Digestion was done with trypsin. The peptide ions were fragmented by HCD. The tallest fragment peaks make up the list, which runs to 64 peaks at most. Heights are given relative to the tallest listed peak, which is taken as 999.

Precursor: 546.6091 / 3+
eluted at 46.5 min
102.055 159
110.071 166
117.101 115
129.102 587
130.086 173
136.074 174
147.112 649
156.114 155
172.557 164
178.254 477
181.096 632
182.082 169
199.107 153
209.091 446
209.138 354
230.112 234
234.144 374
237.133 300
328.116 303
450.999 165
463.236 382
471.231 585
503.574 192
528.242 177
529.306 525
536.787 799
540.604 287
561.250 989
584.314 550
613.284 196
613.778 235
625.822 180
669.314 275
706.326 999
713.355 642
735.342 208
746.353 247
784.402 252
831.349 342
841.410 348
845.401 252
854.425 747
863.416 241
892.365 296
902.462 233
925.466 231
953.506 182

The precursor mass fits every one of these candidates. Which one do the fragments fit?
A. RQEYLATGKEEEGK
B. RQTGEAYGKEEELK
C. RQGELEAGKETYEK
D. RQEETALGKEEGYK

C. For the b and y ions, the match counts are 2 for A, 3 for B, 11 for C and 2 for D.

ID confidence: 0.99
What each peak is: y1 at 147.11, y5 at 669.31, y7 at 854.43, y8 at 925.47, y8++ at 463.24, b4 at 471.23, b5 at 584.31, b6 at 713.36, b7 at 784.40, b8 at 841.41, b13++ at 746.35, y1-H2O at 129.10, y1-NH3 at 130.09, precursor-H2O+++ at 540.60, imm. E at 102.06, imm. Y at 136.07